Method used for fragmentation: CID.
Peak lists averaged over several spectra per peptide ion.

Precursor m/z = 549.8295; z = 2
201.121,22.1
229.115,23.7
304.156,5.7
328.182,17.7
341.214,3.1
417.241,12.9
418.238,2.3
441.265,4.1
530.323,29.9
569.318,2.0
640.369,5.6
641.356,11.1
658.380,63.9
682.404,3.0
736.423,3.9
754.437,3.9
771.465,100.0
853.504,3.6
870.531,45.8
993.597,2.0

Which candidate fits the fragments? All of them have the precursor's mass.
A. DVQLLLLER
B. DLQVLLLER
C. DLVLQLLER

The answer is C, DLVLQLLER.

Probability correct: 0.99
Ions assigned: {"304.156": "y2", "417.241": "y3", "530.323": "y4", "658.380": "y5", "771.465": "y6", "870.531": "y7", "229.115": "b2", "328.182": "b3", "441.265": "b4", "569.318": "b5", "682.404": "b6", "640.369": "y5-H2O", "641.356": "y5-NH3", "754.437": "y6-NH3", "853.504": "y7-NH3", "201.121": "a2", "341.214": "internal VLQ", "418.238": "y3 isotope"}